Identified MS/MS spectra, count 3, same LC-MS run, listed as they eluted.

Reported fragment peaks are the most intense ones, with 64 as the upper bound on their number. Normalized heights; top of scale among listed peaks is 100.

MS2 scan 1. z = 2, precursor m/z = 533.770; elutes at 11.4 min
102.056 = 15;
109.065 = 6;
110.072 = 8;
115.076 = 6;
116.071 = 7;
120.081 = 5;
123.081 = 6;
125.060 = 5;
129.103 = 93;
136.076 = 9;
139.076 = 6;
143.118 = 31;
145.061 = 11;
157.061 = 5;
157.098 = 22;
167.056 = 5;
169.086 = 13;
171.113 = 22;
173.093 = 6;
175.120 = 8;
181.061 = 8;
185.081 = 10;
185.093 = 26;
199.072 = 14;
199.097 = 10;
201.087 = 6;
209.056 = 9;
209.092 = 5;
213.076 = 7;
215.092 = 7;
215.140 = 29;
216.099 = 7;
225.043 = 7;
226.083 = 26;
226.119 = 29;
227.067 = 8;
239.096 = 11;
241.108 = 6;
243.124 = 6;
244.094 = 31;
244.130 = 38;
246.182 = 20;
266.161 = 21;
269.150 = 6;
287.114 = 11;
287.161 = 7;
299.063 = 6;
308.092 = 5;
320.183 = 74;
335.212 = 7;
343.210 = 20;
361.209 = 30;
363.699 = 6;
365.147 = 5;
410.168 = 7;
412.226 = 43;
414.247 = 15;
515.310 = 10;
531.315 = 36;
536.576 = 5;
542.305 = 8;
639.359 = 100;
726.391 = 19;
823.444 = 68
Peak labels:
m/z 175.120: y1
m/z 343.210: y3
m/z 414.247: y4
m/z 542.305: y5
m/z 639.359: y6
m/z 320.183: y6++
m/z 726.391: y7
m/z 363.699: y7++
m/z 823.444: y8
m/z 412.226: y8++
m/z 244.094: b2
m/z 226.083: b2-H2O
m/z 227.067: b2-NH3
m/z 410.168: b4-H2O
m/z 102.056: a1
m/z 216.099: a2
m/z 157.098: PS-CO internal
m/z 185.093: PS internal
m/z 226.119: PQ internal
Suggested sequence: ENPSPQAPAR 99%
Modified residues: none; Chemical formula: C44H71N15O16; Theoretical neutral mass: 1065.5203 Da; Backbone bonds with an ion: 7 of 9; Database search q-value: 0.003; Species: Mus musculus

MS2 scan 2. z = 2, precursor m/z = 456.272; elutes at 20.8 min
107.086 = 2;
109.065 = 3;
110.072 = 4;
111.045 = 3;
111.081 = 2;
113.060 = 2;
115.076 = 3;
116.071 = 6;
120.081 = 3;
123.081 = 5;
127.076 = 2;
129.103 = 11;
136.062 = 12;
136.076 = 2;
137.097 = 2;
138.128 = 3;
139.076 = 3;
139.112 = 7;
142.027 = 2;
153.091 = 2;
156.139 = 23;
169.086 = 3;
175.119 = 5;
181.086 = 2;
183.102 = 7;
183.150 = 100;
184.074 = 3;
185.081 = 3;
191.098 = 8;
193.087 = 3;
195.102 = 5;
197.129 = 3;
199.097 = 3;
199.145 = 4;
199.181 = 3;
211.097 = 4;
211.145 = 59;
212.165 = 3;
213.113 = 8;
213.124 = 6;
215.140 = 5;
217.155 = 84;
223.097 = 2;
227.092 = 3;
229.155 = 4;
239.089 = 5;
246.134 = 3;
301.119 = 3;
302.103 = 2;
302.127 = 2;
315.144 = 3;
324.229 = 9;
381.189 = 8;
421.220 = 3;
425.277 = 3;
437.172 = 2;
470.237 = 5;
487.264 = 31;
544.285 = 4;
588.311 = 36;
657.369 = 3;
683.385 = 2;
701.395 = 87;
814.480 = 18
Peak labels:
m/z 175.119: y1
m/z 487.264: y4
m/z 588.311: y5
m/z 701.395: y6
m/z 814.480: y7
m/z 211.145: b2
m/z 324.229: b3
m/z 425.277: b4
m/z 470.237: y4-NH3
m/z 683.385: y6-H2O
m/z 183.150: a2
m/z 197.129: IT-H2O internal
m/z 215.140: IT internal
Suggested sequence: PIITPSQR 90%
Modified residues: none; Chemical formula: C40H70N12O12; Theoretical neutral mass: 910.5236 Da; Backbone bonds with an ion: 5 of 7; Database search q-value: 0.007; Species: Mus musculus

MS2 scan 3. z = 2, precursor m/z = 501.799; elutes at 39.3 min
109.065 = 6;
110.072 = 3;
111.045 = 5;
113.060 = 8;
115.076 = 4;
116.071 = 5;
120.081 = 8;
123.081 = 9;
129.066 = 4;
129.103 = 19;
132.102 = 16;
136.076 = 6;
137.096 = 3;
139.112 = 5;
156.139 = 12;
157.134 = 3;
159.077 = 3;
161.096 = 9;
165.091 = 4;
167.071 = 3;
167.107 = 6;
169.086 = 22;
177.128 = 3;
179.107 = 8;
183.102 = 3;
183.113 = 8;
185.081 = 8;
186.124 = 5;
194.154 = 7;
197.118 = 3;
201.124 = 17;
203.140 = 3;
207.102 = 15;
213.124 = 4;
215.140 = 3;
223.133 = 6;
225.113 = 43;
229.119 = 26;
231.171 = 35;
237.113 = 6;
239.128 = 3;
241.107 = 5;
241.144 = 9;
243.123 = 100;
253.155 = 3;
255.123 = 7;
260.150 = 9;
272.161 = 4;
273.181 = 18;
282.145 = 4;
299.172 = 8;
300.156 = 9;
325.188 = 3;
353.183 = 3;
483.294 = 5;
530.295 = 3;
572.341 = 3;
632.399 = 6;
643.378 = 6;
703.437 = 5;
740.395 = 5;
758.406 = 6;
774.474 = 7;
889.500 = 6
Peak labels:
m/z 132.102: y1
m/z 632.399: y6
m/z 703.437: y7
m/z 774.474: y8
m/z 889.500: y9
m/z 229.119: b2
m/z 300.156: b3
m/z 758.406: b8
m/z 282.145: b3-H2O
m/z 353.183: b4-H2O
m/z 740.395: b8-H2O
m/z 201.124: a2
m/z 272.161: a3
Suggested sequence: LDAAGKTTIL 98%
Modified residues: none; Chemical formula: C44H79N11O15; Theoretical neutral mass: 1001.5757 Da; Backbone bonds with an ion: 6 of 9; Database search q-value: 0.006

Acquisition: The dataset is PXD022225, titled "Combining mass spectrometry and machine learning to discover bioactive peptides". Source organism: Mus musculus. Heat-stabilized tissue extracted with 0.5% acetic acid or 6 M urea, 10 kDa MWCO filtration, C8 StageTips, no reduction/alkylation; nano-LC C18 160 min gradient on Q Exactive/QE HF, top6 HCD DDA. Experimental condition: material: brain; strain: C57BL/KS; genotype: Lepr db/+; health: lean control; time: age 15 weeks. Protease digestion: not performed. The method of fragmentation was HCD.